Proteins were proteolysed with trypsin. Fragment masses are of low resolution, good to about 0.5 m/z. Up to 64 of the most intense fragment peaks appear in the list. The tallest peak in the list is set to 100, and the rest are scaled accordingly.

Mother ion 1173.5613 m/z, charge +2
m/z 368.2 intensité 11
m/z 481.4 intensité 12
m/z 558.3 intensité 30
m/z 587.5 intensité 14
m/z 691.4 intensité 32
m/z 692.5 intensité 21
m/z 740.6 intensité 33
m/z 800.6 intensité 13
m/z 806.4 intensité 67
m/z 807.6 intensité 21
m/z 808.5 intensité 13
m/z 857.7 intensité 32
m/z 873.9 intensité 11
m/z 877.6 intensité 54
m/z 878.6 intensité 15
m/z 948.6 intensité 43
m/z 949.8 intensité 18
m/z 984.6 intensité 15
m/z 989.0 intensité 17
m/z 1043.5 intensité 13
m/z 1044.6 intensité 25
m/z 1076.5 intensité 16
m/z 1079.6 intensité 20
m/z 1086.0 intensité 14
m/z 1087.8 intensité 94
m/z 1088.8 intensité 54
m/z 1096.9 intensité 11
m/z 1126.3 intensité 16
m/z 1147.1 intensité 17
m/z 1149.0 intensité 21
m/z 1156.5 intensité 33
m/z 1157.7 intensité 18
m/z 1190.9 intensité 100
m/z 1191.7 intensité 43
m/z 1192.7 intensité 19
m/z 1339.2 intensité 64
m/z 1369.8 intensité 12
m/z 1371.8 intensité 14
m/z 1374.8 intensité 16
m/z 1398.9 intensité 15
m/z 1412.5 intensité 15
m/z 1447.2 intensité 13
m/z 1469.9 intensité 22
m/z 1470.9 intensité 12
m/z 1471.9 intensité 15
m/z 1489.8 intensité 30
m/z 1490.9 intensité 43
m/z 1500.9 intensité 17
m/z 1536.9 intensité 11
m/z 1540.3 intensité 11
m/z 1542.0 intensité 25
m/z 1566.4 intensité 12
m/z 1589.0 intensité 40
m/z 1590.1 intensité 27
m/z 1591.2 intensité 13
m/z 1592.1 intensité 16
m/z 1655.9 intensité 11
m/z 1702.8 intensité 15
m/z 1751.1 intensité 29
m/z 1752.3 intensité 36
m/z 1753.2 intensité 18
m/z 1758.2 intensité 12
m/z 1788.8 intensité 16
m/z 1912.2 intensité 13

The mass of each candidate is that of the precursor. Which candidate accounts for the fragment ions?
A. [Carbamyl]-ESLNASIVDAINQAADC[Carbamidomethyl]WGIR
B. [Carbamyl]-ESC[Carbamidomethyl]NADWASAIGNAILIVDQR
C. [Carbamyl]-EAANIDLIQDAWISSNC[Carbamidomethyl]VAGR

Option A: [Carbamyl]-ESLNASIVDAINQAADC[Carbamidomethyl]WGIR.

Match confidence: good
Fragment matches:
  691.4 y5
  806.4 y6
  877.6 y7
  948.6 y8
  1076.5 y9
  1190.9 y10
  1374.8 y12
  1489.8 y13
  1589.0 y14
  1788.8 y16
  1087.8 y20++
  558.3 b5
  857.7 b8
  1043.5 b10
  1156.5 b11
  1398.9 b13
  1469.9 b14
  1655.9 b16
  1471.9 y13-H2O
  740.6 b7-H2O
  807.6 y6 13C
  878.6 y7 13C
  949.8 y8 13C
  1191.7 y10 13C
  1470.9 b14 13C
  1590.1 y14 13C